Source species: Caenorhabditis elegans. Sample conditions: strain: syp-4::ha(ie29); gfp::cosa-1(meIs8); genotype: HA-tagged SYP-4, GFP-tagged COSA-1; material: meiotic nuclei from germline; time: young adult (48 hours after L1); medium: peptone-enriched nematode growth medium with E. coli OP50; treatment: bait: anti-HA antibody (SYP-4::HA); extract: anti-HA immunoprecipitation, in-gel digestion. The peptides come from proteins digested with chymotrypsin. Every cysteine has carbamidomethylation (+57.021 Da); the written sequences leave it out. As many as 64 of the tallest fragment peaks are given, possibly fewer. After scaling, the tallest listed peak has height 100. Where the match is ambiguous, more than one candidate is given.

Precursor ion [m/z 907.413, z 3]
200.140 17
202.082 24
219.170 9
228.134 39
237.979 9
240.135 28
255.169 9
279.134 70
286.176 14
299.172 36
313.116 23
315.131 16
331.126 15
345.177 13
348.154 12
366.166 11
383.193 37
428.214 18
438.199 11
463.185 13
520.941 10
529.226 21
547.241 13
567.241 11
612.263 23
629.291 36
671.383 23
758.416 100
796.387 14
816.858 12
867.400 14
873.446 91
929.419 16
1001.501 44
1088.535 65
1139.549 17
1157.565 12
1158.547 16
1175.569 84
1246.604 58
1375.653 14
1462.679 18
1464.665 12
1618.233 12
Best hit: EKSDSPGLDSQNSEASSQDSGRATGPL 0.99
Molecular formula: C107H174N34O49
Calculated mass: 2719.2169 Da
Bond coverage: 13 of 26
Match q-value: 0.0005
Protein match: KH domain-containing protein akap-1 (akap-1, Q09285)
Species: Caenorhabditis elegans
Peak identities: y3+ = 286.176; y7+ = 671.383; y8+ = 758.416; y9+ = 873.446; y10+ = 1001.501; y11+ = 1088.535; y12+ = 1175.569; y13+ = 1246.604; y14+ = 1375.653; y15+ = 1462.679; b3+ = 345.177; b5+ = 547.241; b9+ = 929.419; b16++ = 816.858; y6-NH3++ = 299.172; y12-H2O+ = 1157.565; y12-NH3+ = 1158.547; b2-H2O+ = 240.135; b5-H2O+ = 529.226; b8-H2O+ = 796.387; internal-NS = 202.082; internal-DSQ-H2O = 313.116; internal-DSQ = 331.126; internal-PGLD = 383.193